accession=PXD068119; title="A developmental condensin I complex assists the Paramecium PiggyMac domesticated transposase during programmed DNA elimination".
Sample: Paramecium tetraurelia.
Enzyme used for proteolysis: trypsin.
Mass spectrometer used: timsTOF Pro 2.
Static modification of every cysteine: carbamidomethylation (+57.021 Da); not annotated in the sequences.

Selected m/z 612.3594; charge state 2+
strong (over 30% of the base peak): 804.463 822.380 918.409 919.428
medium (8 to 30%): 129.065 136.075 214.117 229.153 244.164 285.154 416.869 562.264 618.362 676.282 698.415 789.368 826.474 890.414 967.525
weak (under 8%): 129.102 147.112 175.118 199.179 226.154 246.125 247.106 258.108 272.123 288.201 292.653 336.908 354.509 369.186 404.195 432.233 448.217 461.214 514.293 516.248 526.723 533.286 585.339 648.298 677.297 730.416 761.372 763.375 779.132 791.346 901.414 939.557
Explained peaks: 826.474 is y7 | 698.415 is y6 | 285.154 is b3 | 214.117 is b2 | 939.557 is y8 | 514.293 is y4 | 175.118 is y1 | 288.201 is y2
Match: VNALQIAPELR
Probability: 99%
Elemental formula: C54H94N16O16
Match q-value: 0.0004
Precursor neutral mass: 1222.704 Da